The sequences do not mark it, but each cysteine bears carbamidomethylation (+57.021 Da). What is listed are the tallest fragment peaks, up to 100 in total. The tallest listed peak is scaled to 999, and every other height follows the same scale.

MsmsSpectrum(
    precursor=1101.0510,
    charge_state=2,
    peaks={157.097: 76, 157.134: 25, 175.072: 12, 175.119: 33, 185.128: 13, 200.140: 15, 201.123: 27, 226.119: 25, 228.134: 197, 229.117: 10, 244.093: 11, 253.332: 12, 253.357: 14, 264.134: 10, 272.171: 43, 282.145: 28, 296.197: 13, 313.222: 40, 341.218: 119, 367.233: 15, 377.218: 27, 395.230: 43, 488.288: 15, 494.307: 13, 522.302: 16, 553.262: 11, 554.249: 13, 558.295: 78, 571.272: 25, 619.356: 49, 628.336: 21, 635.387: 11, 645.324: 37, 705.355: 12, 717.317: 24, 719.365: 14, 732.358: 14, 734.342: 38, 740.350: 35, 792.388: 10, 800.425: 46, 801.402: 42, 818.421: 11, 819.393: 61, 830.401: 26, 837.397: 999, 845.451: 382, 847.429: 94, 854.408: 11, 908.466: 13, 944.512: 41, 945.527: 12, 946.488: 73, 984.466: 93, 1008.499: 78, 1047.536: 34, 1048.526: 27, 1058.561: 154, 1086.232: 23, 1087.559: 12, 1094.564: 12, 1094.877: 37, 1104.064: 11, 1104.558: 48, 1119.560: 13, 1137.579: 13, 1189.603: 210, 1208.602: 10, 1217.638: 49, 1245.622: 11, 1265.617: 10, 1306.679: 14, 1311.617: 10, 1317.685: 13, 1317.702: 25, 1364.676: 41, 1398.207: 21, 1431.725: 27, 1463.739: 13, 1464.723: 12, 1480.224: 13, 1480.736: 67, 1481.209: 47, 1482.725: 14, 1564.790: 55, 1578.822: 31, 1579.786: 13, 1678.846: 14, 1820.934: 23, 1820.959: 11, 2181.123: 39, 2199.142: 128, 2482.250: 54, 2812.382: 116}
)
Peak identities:
837.397: y(8)
228.134: b(2)
984.466: y(9)
558.295: internal PPSLY
946.488: b(8)
819.393: y(8)-H2O
1217.638: b(11)
1104.558: b(10)
395.230: internal PPSL
734.342: b(6)
645.324: internal PPSLYS
740.350: y(7)
1047.536: b(9)
282.145: internal PPS
830.401: b(7)-NH3
571.272: b(5)
200.140: a(2)
554.249: b(5)-NH3
175.072: y(2)-H2O
553.262: b(5)-H2O
264.134: internal PPS-H2O
Proposed peptides: {"QVVEDYIVTGLFPPSLYSSS": "99%"}
Mods: none | Formula: C102H153N21O33 | Calculated mass: 2200.0940 Da | Precursor error: -3.0 ppm | Matched intensity: 41% | Bonds covered: 9 of 19 | Precursor neutral mass: 2200.087 Da

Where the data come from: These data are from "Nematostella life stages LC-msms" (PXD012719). Organism(s): Nematostella vectensis. The proteins underwent trypsin digestion. Acquisition was done on Q Exactive. Fragment m/z values are singly charged equivalents where a charge could be assigned, and as recorded otherwise.